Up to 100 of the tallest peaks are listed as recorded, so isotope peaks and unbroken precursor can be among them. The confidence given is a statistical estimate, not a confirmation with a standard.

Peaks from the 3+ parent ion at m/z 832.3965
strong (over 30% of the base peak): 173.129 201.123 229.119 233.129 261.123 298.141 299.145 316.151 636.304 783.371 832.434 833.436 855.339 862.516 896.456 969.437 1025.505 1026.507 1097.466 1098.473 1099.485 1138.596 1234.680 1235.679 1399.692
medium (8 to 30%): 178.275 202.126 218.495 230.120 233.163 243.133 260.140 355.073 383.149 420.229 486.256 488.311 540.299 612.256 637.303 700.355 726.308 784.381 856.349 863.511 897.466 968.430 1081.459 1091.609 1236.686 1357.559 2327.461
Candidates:
1. NTQHMNELEPYLELFSEC[+57.0215]IK, probability 99%
Theoretical neutral mass: 2494.1508 Da; Matched intensity: 40%; Bond coverage: 11 of 19; Stretches of unproven order: N1-M5, P10-Y11, S16-E17, C18-K20
Peaks accounted for:
- 420.23: y3
- 636.30: y5
- 783.37: y6
- 896.46: y7
- 1025.51: y8
- 1138.60: y9
- 612.26: b5
- 726.31: b6
- 855.34: b7
- 968.43: b8
- 1097.47: b9
- 383.15: internal HMN
- 637.30: y5 13C
- 784.38: y6 13C
- 856.35: b7 13C
- 897.47: y7 13C
- 1026.51: y8 13C
- 1098.47: b9 13C
- 1099.49: b9 13C2

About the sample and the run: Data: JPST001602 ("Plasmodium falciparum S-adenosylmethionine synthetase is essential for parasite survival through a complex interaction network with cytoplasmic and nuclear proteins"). Experimental condition: organism: Plasmodium falciparum; strain: NF54; extract: streptavidin pull-down of biotinylated proteins; method: nanoLC-MS/MS Orbitrap Exploris 480 DDA positive mode. The digesting enzyme was trypsin. Peptides were fragmented with HCD.